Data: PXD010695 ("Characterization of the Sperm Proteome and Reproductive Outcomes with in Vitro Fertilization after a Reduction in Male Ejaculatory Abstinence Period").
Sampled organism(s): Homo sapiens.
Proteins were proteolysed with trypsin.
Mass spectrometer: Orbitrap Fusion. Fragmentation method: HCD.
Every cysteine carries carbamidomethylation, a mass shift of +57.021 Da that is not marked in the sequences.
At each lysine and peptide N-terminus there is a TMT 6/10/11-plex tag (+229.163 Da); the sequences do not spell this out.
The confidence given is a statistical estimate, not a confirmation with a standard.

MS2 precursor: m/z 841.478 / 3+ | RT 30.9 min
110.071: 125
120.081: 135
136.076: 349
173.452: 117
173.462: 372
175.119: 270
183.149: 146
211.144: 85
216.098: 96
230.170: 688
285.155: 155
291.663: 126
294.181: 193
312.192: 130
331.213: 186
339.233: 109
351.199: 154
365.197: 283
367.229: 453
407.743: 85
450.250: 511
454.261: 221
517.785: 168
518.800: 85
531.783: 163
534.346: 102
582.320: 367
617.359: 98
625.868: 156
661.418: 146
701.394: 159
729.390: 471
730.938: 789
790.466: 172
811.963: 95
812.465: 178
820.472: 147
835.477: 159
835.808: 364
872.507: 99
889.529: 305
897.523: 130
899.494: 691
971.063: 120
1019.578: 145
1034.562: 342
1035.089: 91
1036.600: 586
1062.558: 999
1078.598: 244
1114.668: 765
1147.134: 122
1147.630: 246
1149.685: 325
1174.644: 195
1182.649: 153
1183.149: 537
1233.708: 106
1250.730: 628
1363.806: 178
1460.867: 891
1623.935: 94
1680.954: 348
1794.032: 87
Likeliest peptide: HSQFIGYPITLFVEKER (almost certain, 99%)
Formula: C113[13C]8H186N26[15N]2O30 | Calculated mass: 2521.4099 Da | Backbone bonds with an ion: 15 of 16 | Taxon: Homo sapiens | Order taken from the database: K15-E16
Peak annotations:
110.071: 125 [imm H]
120.081: 135 [imm F]
136.076: 349 [imm Y]
173.452: 117 [?]
173.462: 372 [?]
175.119: 270 [y1]
183.149: 146 [int(PI-28)]
211.144: 85 [int(PI)]
216.098: 96 [int(SQ)]
230.170: 688 [intact tag]
285.155: 155 [?]
291.663: 126 [b3^2]
294.181: 193 [int(PIT-18)]
312.192: 130 [int(PIT)]
331.213: 186 [y3^2]
339.233: 109 [a1]
351.199: 154 [?]
365.197: 283 [b4^2]
367.229: 453 [b1]
407.743: 85 [?]
450.250: 511 [b6^2]
454.261: 221 [b2]
517.785: 168 [?]
518.800: 85 [y6^2]
531.783: 163 [b7^2]
534.346: 102 [?]
582.320: 367 [b3]
617.359: 98 [y8-17^2]
625.868: 156 [y8^2]
661.418: 146 [y3]
701.394: 159 [a4]
729.390: 471 [b4]
730.938: 789 [y10^2]
790.466: 172 [y4]
811.963: 95 [?]
812.465: 178 [y11^2]
820.472: 147 [?]
835.477: 159 [prec-18^3]
835.808: 364 [prec-17^3]
872.507: 99 [y5-17]
889.529: 305 [y5]
897.523: 130 [y13^2]
899.494: 691 [b6]
971.063: 120 [y14^2]
1019.578: 145 [y6-17]
1034.562: 342 [a7]
1035.089: 91 [y15^2]
1036.600: 586 [y6]
1062.558: 999 [b7]
1078.598: 244 [y16^2]
1114.668: 765 [?]
1147.134: 122 [?]
1147.630: 246 [?]
1149.685: 325 [y7]
1174.644: 195 [b16^2]
1182.649: 153 [?]
1183.149: 537 [?]
1233.708: 106 [y8-17]
1250.730: 628 [y8]
1363.806: 178 [y9]
1460.867: 891 [y10]
1623.935: 94 [y11]
1680.954: 348 [y12]
1794.032: 87 [y13]